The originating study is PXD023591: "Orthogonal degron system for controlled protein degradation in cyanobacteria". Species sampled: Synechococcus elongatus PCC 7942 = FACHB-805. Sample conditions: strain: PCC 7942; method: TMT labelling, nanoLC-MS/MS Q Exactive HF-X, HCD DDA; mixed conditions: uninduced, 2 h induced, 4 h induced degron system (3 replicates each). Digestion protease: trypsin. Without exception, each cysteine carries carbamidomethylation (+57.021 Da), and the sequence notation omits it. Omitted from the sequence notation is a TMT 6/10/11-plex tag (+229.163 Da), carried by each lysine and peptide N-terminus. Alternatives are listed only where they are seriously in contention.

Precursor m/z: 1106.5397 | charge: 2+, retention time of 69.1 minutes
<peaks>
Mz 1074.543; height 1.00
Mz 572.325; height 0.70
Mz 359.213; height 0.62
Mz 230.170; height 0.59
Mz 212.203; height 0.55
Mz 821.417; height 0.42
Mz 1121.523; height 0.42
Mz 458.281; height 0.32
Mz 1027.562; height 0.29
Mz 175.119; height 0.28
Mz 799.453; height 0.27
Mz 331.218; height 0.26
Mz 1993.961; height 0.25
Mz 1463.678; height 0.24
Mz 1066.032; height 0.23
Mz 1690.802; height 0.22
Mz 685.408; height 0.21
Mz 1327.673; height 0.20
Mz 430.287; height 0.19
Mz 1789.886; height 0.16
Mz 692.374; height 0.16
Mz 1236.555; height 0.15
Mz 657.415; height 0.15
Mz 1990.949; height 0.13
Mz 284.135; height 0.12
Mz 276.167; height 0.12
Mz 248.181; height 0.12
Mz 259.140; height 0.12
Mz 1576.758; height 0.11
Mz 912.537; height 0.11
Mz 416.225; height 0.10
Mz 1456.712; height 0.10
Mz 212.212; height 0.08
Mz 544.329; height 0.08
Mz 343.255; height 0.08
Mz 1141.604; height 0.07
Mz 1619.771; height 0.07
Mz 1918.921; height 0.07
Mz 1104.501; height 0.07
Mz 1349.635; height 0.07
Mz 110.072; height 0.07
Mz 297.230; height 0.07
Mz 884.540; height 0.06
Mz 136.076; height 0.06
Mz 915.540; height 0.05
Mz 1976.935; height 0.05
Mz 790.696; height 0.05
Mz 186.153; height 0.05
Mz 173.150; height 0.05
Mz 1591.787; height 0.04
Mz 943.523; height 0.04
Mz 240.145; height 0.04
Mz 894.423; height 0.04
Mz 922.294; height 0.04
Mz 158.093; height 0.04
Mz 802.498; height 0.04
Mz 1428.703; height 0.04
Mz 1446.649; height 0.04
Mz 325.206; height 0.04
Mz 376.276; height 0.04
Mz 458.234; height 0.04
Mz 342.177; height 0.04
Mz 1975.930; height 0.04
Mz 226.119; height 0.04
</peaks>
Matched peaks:
* 136.076 = Y immonium
* 158.093 = y1-NH3
* 175.119 = y1
* 230.170 = tag ion
* 259.140 = y2-NH3
* 276.167 = y2
* 331.218 = a1
* 342.177 = internal NIN
* 359.213 = b1
* 416.225 = y4-CH4SO
* 430.287 = a2
* 458.281 = b2
* 544.329 = a3
* 572.325 = b3
* 657.415 = a4
* 685.408 = b4
* 692.374 = y6-CH4SO
* 799.453 = b5
* 821.417 = y7-CH4SO
* 884.540 = a6
* 912.537 = b6
* 1027.562 = b7
* 1074.543 = precursor-CH4SO 2+
* 1121.523 = y10-CH4SO
* 1141.604 = b8
* 1236.555 = y11-CH4SO
* 1327.673 = b10
* 1349.635 = y12-CH4SO
* 1456.712 = b11
* 1463.678 = y13-CH4SO
* 1576.758 = y14-CH4SO
* 1591.787 = a12
* 1619.771 = b12
* 1690.802 = y15-CH4SO
* 1789.886 = b14
* 1918.921 = b15-H2O
Best match: EVNINLDNADEYIGM(+15.99)TR
Probability: 99%
Mods: oxidation on M15; Mass error: -1.4 ppm; Backbone bonds with an ion: 14 of 16; Protein's organism: Synechococcus elongatus; Order taken from the database: A9-D10, I13-G14